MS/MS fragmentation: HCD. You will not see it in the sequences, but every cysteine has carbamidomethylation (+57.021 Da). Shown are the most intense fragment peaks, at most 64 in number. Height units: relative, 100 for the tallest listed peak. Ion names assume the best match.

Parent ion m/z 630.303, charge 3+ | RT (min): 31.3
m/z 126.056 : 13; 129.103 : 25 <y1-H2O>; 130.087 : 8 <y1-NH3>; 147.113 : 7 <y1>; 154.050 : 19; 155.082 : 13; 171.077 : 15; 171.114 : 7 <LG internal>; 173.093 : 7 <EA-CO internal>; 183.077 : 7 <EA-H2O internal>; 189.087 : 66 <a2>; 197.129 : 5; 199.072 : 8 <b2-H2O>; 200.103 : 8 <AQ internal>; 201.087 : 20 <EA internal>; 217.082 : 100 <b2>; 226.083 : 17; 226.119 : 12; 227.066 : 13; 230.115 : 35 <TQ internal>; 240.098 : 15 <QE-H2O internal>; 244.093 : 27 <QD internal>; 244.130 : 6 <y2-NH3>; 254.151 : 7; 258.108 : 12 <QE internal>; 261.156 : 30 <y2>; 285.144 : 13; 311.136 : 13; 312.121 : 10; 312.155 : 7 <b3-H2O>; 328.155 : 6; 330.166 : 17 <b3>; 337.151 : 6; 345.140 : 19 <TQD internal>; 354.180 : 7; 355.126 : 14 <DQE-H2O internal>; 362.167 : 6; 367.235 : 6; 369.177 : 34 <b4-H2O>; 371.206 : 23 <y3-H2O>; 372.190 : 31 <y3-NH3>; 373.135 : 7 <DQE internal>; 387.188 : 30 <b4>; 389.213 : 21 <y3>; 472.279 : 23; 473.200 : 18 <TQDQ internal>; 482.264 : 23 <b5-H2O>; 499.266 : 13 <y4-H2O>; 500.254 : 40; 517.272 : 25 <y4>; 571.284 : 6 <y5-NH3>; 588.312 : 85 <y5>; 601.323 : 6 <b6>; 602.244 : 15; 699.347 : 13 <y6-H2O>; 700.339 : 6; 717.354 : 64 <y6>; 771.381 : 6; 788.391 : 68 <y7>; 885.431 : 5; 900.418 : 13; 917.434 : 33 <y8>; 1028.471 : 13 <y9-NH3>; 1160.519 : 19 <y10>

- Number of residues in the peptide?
  Length: 17 residues.

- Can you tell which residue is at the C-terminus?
  K, that is, lysine.

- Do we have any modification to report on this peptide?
  The answer is no.

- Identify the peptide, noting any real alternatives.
  SELGLTQDQEAEAQQNK (confidence 99%)

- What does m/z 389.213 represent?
  The annotation at m/z 389.213 is y3, which stands for the last 3 residues (QNK), charge 1+.

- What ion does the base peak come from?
  Peak m/z 217.082 -> b2: the first 2 residues (SE), charge 1+.